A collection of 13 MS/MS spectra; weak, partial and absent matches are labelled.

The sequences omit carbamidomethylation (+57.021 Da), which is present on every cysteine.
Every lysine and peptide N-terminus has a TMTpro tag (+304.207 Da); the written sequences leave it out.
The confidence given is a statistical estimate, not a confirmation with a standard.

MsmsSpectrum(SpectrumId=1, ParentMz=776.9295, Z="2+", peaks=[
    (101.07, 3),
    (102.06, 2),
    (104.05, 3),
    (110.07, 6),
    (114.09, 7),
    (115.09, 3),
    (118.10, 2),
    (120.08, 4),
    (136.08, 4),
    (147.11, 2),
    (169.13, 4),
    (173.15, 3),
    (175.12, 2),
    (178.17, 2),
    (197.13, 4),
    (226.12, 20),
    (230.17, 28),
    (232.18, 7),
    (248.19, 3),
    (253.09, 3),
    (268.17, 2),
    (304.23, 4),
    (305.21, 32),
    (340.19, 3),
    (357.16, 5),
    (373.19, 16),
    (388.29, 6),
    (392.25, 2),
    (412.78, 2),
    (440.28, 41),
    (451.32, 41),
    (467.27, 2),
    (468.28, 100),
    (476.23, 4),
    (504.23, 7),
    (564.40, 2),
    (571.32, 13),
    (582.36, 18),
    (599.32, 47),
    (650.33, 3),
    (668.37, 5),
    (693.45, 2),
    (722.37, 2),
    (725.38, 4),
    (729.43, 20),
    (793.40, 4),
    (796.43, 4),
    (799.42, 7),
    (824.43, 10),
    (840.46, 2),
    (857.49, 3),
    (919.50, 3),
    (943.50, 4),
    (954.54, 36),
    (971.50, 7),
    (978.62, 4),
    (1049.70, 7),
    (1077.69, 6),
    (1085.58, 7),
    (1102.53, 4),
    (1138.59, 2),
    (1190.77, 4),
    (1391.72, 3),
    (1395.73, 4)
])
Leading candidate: YMPQFMK (secure, 99%)
Fragment ions: 101.07 = Q immonium; 104.05 = M immonium; 120.08 = F immonium; 136.08 = Y immonium; 226.12 = internal PQ; 305.21 = tag ion; 357.16 = internal MPQ; 373.19 = internal PQF; 440.28 = a1; 451.32 = y1; 468.28 = b1; 504.23 = internal MPQF; 571.32 = a2; 582.36 = y2; 599.32 = b2; 668.37 = a3; 729.43 = y3; 796.43 = a4; 824.43 = b4; 840.46 = y4-NH3; 857.49 = y4; 943.50 = a5; 954.54 = y5; 971.50 = b5; 1085.58 = y6; 1102.53 = b6

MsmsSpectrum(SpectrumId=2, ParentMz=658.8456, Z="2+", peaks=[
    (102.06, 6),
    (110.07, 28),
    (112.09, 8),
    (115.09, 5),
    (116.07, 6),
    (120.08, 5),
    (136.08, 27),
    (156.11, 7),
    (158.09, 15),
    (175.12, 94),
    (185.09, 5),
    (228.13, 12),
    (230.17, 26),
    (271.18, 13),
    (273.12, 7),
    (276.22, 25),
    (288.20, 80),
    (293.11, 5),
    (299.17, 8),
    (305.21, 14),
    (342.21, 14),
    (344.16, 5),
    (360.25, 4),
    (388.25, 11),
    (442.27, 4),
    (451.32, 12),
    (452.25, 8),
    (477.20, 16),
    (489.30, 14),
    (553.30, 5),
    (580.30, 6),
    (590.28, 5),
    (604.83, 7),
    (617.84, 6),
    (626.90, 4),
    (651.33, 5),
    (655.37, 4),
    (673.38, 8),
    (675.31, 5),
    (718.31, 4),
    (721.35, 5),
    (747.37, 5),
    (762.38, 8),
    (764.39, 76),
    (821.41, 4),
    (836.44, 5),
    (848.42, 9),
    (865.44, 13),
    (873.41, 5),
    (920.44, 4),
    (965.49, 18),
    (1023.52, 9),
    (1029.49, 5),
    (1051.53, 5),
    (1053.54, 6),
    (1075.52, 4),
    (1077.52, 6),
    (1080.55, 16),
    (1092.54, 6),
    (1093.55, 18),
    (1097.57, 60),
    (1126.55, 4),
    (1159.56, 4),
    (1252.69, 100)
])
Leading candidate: M[Oxidation]TPSYEIR (secure, 99%)
Fragment ions: 102.06 = E immonium; 112.09 = R-NH3 immonium; 136.08 = Y immonium; 158.09 = y1-NH3; 175.12 = y1; 271.18 = y2-NH3; 288.20 = y2; 305.21 = tag ion; 452.25 = b1; 477.20 = internal PSYE; 489.30 = b2-CH4SO; 553.30 = b2; 580.30 = y4; 590.28 = internal PSYEI; 673.38 = b4-CH4SO; 747.37 = y6-NH3; 764.39 = y6; 836.44 = b5-CH4SO; 848.42 = y7-NH3; 865.44 = y7; 965.49 = b6-CH4SO; 1029.49 = b6

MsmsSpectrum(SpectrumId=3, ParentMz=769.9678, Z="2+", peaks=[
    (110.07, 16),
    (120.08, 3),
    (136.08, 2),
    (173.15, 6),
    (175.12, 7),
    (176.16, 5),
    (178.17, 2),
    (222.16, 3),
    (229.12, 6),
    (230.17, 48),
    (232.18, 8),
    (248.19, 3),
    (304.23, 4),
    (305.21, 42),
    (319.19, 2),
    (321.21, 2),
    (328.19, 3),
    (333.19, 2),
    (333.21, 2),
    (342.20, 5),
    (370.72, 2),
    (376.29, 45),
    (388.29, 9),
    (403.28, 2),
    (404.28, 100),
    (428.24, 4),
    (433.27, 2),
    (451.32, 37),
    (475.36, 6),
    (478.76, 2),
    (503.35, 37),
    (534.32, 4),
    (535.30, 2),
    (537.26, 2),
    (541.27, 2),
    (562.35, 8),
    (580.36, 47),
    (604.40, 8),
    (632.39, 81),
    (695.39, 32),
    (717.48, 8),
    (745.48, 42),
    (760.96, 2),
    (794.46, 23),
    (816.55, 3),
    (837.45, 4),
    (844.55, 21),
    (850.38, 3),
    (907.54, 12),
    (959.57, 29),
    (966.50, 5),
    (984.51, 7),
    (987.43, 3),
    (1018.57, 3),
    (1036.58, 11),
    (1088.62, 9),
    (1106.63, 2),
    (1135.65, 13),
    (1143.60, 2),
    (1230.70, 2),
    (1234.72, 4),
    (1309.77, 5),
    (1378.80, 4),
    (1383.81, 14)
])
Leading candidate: VVEIVDEK (secure, 99%)
Fragment ions: 229.12 = internal VE; 305.21 = tag ion; 328.19 = internal IVD; 342.20 = internal VEI; 376.29 = a1; 404.28 = b1; 451.32 = y1; 475.36 = a2; 503.35 = b2; 562.35 = y2-H2O; 580.36 = y2; 604.40 = a3; 632.39 = b3; 695.39 = y3; 717.48 = a4; 745.48 = b4; 760.96 = p-H2O++; 794.46 = y4; 816.55 = a5; 844.55 = b5; 907.54 = y5; 959.57 = b6; 1018.57 = y6-H2O; 1036.58 = y6; 1088.62 = b7; 1135.65 = y7

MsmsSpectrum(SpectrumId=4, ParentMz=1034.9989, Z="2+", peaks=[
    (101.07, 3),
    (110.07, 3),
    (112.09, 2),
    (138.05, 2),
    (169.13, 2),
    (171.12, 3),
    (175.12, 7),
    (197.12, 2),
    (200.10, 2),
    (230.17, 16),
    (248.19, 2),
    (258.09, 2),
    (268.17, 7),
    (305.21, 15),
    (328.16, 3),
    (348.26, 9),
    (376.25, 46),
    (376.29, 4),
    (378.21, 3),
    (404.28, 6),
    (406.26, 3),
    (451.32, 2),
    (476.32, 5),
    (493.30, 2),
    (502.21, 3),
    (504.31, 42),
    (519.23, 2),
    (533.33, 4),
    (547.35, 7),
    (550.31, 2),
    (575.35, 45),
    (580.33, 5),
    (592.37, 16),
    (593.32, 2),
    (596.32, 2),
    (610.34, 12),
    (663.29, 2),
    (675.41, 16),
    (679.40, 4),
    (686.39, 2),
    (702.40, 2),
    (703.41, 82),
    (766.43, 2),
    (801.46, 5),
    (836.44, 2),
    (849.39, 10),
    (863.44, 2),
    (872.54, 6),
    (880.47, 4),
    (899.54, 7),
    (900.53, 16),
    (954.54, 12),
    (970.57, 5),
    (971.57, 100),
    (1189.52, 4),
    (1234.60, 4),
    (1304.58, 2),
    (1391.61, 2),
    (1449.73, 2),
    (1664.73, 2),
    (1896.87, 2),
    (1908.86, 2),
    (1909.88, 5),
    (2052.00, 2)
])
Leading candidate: TSSVSNPQDSVGSPCSR (probable, 90%)
Fragment ions: 101.07 = Q immonium; 112.09 = R-NH3 immonium; 175.12 = y1; 305.21 = tag ion; 406.26 = b1; 493.30 = b2; 502.21 = y4-NH3; 519.23 = y4; 580.33 = b3; 663.29 = y6; 679.40 = b4; 766.43 = b5; 849.39 = y8; 863.44 = b6-NH3; 880.47 = b6; 1189.52 = y11

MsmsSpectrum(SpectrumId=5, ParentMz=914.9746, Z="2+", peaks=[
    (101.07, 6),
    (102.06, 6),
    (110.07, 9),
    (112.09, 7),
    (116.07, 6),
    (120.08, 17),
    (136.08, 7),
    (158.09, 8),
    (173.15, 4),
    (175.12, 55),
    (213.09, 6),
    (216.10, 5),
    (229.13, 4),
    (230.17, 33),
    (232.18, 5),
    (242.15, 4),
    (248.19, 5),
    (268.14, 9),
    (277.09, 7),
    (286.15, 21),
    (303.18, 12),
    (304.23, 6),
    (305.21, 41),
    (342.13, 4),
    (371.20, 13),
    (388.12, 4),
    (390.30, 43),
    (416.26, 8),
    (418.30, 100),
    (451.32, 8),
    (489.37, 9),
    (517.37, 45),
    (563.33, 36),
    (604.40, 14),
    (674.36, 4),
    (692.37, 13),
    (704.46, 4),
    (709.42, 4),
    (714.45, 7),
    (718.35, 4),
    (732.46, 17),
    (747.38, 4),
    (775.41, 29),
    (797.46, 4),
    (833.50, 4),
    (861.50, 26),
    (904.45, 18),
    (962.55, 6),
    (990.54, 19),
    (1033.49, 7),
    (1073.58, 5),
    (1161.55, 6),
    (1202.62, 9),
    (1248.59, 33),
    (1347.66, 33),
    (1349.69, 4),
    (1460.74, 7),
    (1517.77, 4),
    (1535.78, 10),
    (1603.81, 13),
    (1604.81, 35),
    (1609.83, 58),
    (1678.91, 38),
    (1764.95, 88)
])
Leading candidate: LVSQEEM[Oxidation]EFIQR (secure, 99%)
Fragment ions: 101.07 = Q immonium; 102.06 = E immonium; 112.09 = R-NH3 immonium; 120.08 = F immonium; 158.09 = y1-NH3; 175.12 = y1; 216.10 = internal SQ; 242.15 = internal IQ; 277.09 = internal EM[Oxidation]; 286.15 = y2-NH3; 303.18 = y2; 305.21 = tag ion; 390.30 = a1; 416.26 = y3; 418.30 = b1; 489.37 = a2; 517.37 = b2; 563.33 = y4; 604.40 = b3; 674.36 = y5-H2O; 692.37 = y5; 704.46 = a4; 714.45 = b4-H2O; 732.46 = b4; 775.41 = y6-CH4SO; 833.50 = a5; 861.50 = b5; 904.45 = y7-CH4SO; 962.55 = a6; 990.54 = b6; 1033.49 = y8-CH4SO; 1073.58 = b7-CH4SO; 1161.55 = y9-CH4SO; 1202.62 = b8-CH4SO; 1248.59 = y10-CH4SO; 1347.66 = y11-CH4SO; 1349.69 = b9-CH4SO

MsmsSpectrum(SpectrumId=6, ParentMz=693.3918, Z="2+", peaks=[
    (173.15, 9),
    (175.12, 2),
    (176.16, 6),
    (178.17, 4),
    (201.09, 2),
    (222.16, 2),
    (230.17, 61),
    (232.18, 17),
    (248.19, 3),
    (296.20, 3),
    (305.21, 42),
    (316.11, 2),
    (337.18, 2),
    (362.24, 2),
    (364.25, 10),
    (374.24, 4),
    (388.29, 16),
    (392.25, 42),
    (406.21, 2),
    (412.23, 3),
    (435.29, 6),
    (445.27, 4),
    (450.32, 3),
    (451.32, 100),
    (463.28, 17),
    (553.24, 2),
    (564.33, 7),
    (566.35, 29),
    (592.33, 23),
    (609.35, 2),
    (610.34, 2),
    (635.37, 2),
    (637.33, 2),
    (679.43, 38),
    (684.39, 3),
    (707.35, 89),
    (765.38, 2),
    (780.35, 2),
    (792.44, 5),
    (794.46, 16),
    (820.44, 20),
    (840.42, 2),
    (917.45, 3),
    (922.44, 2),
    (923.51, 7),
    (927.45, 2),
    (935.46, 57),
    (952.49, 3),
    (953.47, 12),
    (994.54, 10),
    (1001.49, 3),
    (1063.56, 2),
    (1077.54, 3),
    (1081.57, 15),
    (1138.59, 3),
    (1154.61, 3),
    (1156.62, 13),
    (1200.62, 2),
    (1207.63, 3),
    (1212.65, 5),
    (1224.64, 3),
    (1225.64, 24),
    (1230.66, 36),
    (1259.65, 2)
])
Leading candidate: SAEDLDK (secure, 99%)
Fragment ions: 201.09 = internal AE; 305.21 = tag ion; 316.11 = internal AED; 364.25 = a1; 392.25 = b1; 435.29 = a2; 445.27 = b2-H2O; 451.32 = y1; 463.28 = b2; 564.33 = a3; 566.35 = y2; 592.33 = b3; 679.43 = y3; 684.39 = p-H2O++; 707.35 = b4; 792.44 = a5; 794.46 = y4; 820.44 = b5; 917.45 = b6-H2O; 923.51 = y5; 935.46 = b6; 994.54 = y6

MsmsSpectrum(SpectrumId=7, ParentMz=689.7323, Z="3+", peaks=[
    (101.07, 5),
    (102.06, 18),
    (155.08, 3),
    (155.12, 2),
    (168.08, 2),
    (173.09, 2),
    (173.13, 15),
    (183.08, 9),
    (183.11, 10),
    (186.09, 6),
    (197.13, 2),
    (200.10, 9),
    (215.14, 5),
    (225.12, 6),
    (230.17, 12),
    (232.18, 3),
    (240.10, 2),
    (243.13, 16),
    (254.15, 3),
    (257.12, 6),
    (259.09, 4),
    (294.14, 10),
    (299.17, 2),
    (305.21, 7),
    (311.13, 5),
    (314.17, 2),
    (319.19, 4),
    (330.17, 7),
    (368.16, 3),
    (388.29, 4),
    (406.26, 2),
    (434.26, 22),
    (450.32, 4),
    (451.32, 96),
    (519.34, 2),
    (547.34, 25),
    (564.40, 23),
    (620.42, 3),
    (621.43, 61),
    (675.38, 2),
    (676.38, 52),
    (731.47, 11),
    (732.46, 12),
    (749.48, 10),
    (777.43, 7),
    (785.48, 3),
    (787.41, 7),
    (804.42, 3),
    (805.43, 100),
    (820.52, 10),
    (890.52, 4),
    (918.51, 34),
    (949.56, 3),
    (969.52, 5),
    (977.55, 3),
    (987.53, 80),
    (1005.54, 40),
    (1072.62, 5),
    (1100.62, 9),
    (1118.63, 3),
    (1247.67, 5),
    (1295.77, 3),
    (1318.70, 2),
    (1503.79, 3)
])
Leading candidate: ELEELSLEAQGIK (secure, 99%)
Fragment ions: 101.07 = Q immonium; 102.06 = E immonium; 186.09 = internal QG; 200.10 = internal AQ; 215.14 = internal LE-CO; 225.12 = internal LE-H2O; 243.13 = internal LE; 257.12 = internal AQG; 259.09 = internal EE; 299.17 = internal QGI; 305.21 = tag ion; 314.17 = internal LEA; 330.17 = internal ELS; 406.26 = a1; 434.26 = b1; 451.32 = y1; 519.34 = a2; 547.34 = b2; 564.40 = y2; 621.43 = y3; 676.38 = b3; 731.47 = y4-H2O; 732.46 = y4-NH3; 749.48 = y4; 777.43 = a4; 787.41 = b4-H2O; 805.43 = b4; 820.52 = y5; 890.52 = a5; 918.51 = b5; 949.56 = y6; 977.55 = a6; 987.53 = b6-H2O; 1005.54 = b6; 1100.62 = b7-H2O; 1118.63 = b7; 1247.67 = b8; 1318.70 = b9; 1503.79 = b11

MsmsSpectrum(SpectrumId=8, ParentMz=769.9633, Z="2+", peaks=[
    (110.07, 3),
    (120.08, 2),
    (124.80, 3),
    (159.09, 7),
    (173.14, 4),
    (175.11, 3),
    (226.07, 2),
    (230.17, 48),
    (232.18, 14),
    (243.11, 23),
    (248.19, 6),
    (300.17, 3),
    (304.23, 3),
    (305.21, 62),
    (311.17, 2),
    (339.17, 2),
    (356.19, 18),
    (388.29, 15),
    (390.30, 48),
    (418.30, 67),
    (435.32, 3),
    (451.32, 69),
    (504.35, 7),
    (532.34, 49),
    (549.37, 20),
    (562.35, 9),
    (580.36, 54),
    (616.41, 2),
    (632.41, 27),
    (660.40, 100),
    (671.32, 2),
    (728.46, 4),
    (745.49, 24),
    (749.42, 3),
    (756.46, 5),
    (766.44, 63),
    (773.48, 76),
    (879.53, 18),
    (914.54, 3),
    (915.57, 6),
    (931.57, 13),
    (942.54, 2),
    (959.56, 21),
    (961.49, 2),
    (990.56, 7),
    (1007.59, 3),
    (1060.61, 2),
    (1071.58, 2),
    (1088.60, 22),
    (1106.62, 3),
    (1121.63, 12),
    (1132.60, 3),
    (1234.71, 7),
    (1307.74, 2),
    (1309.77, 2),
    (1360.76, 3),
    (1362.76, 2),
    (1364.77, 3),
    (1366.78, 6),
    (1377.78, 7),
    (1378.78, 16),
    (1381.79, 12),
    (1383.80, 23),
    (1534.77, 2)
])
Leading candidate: LNQLWEK (secure, 99%)
Fragment ions: 159.09 = W immonium; 243.11 = internal NQ; 300.17 = internal LW; 305.21 = tag ion; 356.19 = internal NQL; 390.30 = a1; 418.30 = b1; 451.32 = y1; 504.35 = a2; 532.34 = b2; 562.35 = y2-H2O; 580.36 = y2; 632.41 = a3; 660.40 = b3; 745.49 = a4; 749.42 = y3-NH3; 756.46 = b4-NH3; 766.44 = y3; 773.48 = b4; 879.53 = y4; 931.57 = a5; 942.54 = b5-NH3; 959.56 = b5; 990.56 = y5-NH3; 1007.59 = y5; 1060.61 = a6; 1071.58 = b6-NH3; 1088.60 = b6; 1121.63 = y6

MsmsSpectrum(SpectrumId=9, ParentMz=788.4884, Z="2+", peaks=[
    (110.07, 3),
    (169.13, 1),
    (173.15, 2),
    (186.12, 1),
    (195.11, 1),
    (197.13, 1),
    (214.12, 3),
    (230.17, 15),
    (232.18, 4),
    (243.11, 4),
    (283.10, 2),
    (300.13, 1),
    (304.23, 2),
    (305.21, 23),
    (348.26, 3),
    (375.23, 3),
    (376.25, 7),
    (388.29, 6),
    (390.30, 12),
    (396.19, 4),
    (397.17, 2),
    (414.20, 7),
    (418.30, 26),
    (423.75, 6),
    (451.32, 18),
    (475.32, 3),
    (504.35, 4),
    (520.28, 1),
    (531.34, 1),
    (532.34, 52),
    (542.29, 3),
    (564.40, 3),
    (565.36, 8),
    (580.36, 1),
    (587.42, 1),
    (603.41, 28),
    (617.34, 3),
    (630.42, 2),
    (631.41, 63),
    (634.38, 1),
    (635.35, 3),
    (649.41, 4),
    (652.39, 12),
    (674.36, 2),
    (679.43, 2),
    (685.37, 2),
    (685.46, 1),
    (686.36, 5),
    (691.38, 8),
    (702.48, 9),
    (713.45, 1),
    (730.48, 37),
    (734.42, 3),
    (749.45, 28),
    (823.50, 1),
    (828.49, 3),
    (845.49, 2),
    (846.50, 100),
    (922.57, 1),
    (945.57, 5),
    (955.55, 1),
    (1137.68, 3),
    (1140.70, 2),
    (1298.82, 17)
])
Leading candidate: LNVVPPSNK (secure, 99%)
Fragment ions: 169.13 = internal VP-CO; 186.12 = internal NV-CO; 195.11 = internal PP; 197.13 = internal VP; 214.12 = internal NV; 305.21 = tag ion; 375.23 = y4++; 390.30 = a1; 396.19 = internal PPSN; 418.30 = b1; 423.75 = y5++; 451.32 = y1; 504.35 = a2; 532.34 = b2; 565.36 = y2; 603.41 = a3; 631.41 = b3; 634.38 = y3-H2O; 652.39 = y3; 702.48 = a4; 713.45 = b4-NH3; 730.48 = b4; 749.45 = y4; 828.49 = y5-H2O; 846.50 = y5; 945.57 = y6

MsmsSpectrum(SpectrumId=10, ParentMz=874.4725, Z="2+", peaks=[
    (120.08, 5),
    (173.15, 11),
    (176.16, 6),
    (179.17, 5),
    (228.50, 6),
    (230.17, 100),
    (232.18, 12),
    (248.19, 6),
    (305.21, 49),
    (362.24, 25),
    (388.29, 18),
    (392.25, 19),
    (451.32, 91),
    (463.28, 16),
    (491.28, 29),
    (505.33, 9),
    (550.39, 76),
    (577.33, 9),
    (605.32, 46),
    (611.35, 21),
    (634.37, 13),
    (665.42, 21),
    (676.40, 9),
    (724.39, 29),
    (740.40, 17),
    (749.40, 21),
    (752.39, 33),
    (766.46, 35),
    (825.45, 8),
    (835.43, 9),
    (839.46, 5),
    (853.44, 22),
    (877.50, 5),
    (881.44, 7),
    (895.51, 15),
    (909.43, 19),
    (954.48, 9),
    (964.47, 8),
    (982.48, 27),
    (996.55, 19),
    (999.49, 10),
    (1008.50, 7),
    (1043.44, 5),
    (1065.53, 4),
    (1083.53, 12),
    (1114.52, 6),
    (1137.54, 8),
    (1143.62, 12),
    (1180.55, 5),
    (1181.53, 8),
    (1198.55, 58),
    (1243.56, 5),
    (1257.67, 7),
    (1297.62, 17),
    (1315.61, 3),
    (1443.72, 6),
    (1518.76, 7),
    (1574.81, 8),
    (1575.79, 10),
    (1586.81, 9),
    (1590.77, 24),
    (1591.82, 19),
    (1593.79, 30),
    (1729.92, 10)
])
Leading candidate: GENFTETDVK (secure, 99%)
Fragment ions: 120.08 = F immonium; 305.21 = tag ion; 362.24 = b1; 451.32 = y1; 463.28 = a2; 491.28 = b2; 550.39 = y2; 577.33 = a3; 605.32 = b3; 665.42 = y3; 724.39 = a4; 752.39 = b4; 766.46 = y4; 825.45 = a5; 835.43 = b5-H2O; 853.44 = b5; 877.50 = y5-H2O; 895.51 = y5; 954.48 = a6; 964.47 = b6-H2O; 982.48 = b6; 996.55 = y6; 1065.53 = b7-H2O; 1083.53 = b7; 1143.62 = y7; 1180.55 = b8-H2O; 1181.53 = b8-NH3; 1198.55 = b8; 1257.67 = y8; 1297.62 = b9

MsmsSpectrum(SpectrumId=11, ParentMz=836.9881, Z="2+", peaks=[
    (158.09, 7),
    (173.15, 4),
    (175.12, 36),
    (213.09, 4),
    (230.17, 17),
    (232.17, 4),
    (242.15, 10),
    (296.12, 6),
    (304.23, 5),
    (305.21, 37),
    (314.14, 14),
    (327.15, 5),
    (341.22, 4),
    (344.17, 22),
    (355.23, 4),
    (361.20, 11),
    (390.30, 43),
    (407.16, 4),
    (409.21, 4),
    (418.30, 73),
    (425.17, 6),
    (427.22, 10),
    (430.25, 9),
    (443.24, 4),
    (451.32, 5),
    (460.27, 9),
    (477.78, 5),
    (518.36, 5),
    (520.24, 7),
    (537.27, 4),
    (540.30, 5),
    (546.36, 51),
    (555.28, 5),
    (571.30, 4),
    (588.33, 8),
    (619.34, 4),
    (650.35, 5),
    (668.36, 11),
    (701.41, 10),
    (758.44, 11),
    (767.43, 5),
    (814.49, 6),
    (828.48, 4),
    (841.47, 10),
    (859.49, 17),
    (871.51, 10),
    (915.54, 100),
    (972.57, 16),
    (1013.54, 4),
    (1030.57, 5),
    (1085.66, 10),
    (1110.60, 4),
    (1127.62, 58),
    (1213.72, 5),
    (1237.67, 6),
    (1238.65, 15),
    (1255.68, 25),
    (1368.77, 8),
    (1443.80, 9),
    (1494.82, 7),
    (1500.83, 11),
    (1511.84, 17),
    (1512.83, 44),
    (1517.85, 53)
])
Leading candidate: IQPDTIIQVWR (secure, 99%)
Fragment ions: 158.09 = y1-NH3; 175.12 = y1; 213.09 = internal PD; 242.15 = internal IQ; 296.12 = internal PDT-H2O; 305.21 = tag ion; 314.14 = internal PDT; 341.22 = internal IQV; 344.17 = y2-NH3; 355.23 = internal IIQ; 361.20 = y2; 390.30 = a1; 418.30 = b1; 427.22 = internal PDTI; 443.24 = y3-NH3; 460.27 = y3; 518.36 = a2; 540.30 = internal PDTII; 546.36 = b2; 571.30 = y4-NH3; 588.33 = y4; 619.34 = y10-H2O++; 668.36 = internal PDTIIQ; 701.41 = y5; 758.44 = b4; 814.49 = y6; 828.48 = p-NH3++; 841.47 = b5-H2O; 859.49 = b5; 915.54 = y7; 972.57 = b6; 1013.54 = y8-NH3; 1030.57 = y8; 1085.66 = b7; 1110.60 = y9-NH3; 1127.62 = y9; 1213.72 = b8; 1237.67 = y10-H2O; 1238.65 = y10-NH3; 1255.68 = y10

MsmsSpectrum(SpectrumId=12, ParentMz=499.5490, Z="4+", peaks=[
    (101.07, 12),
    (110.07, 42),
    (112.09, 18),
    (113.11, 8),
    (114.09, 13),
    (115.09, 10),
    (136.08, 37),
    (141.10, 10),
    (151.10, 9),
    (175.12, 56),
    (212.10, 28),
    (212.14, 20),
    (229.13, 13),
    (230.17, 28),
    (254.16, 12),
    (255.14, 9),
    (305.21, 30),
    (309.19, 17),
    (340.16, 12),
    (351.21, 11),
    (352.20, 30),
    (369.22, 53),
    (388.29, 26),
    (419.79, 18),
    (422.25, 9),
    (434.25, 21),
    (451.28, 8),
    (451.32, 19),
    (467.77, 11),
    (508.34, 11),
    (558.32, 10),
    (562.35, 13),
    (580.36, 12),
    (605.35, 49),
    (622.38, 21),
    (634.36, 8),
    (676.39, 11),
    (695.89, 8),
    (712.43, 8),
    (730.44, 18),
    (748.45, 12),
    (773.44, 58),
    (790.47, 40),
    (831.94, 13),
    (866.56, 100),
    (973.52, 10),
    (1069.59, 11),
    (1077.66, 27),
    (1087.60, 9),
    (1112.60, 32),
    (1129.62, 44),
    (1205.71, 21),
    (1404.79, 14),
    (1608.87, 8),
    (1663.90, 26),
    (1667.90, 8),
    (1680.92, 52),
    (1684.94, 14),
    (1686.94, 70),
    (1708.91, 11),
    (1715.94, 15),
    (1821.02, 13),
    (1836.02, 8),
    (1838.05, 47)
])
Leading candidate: EKPNQPAPRPPR (secure, 99%)
Fragment ions: 101.07 = Q immonium; 112.09 = R-NH3 immonium; 175.12 = y1; 212.10 = internal PN; 254.16 = y2-H2O; 255.14 = y2-NH3; 305.21 = tag ion; 340.16 = internal PNQ; 351.21 = y3-H2O; 352.20 = y3-NH3; 369.22 = y3; 422.25 = internal PAPR; 434.25 = b1; 605.35 = y5-NH3; 622.38 = y5; 676.39 = y6-NH3; 773.44 = y7-NH3; 790.47 = y7; 866.56 = b2; 1077.66 = b4; 1112.60 = y10-NH3; 1129.62 = y10; 1205.71 = b5

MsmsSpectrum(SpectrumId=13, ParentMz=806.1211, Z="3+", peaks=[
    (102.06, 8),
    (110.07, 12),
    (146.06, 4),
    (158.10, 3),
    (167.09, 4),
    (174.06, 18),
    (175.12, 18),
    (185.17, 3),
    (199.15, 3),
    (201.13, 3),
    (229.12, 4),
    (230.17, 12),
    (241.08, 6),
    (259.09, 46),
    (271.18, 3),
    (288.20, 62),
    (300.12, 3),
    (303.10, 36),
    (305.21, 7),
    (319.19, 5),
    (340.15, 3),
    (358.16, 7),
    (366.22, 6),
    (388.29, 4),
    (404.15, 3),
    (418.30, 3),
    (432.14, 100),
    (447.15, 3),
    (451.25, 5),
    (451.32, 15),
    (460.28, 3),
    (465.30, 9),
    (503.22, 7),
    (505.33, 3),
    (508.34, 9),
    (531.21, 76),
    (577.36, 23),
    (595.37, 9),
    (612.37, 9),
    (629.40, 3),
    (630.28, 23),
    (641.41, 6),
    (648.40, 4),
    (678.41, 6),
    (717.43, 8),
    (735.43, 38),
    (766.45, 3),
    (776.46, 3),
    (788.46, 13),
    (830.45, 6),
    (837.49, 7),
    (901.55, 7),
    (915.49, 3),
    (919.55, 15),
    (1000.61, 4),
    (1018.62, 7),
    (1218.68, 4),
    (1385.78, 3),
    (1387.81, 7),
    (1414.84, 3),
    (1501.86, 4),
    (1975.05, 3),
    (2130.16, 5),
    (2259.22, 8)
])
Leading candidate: TVIRLPSGSGAASPTGSAVDIR (uncertain, 60%)
Fragment ions: 175.12 = y1; 271.18 = y2-NH3; 288.20 = y2; 305.21 = tag ion; 505.33 = b2; 915.49 = y9; 1414.84 = b12; 1501.86 = b13

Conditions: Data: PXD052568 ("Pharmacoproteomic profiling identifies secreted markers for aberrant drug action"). Sample source (organism): Homo sapiens. Protein digestion was performed with trypsin.